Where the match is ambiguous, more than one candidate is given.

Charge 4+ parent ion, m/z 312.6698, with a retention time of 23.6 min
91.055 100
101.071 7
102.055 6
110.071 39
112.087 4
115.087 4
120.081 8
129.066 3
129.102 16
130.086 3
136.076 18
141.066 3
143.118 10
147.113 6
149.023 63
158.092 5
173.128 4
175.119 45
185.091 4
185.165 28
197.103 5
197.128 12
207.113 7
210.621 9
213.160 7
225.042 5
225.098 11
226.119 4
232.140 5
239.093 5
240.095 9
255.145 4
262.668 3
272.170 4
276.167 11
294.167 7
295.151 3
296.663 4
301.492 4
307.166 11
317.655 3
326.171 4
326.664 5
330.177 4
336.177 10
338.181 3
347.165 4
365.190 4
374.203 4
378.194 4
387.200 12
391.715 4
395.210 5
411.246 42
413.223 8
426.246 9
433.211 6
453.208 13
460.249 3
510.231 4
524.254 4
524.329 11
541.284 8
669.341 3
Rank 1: QLSHLQQHTR
Match confidence: high, 99%
Calculated mass: 1246.6531 Da; Mass error: -2.4 ppm; Share of listed intensity explained: 27%; Measured neutral mass: 1246.650 Da; Order taken from the database: Q1-L2
Fragment matches: 175.119 (y1), 276.167 (y2), 413.223 (y3), 207.113 (y3(2+)), 541.284 (y4), 669.341 (y5), 391.715 (y6(2+)), 460.249 (y7(2+)), 307.166 (y7(3+)), 336.177 (y8(3+)), 158.092 (y1-NH3), 395.210 (y3-H2O), 524.254 (y4-NH3), 326.171 (y5-H2O(2+)), 326.664 (y5-NH3(2+)), 101.071 (a1), 338.181 (int(LSH)), 110.071 (imm(H)), 112.087 (imm(R-NH3))

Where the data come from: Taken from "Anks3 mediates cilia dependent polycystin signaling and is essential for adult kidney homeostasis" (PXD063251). Derived from Mus musculus. Recorded for this sample: strain: Pkd1 flox/flox; Pax8rtTA; TetOCre; material: primary kidney cell culture; extract: anti-Anks3 immunoprecipitate, 75 kDa gel band. Digestion enzyme: trypsin. Run on Q Exactive Plus.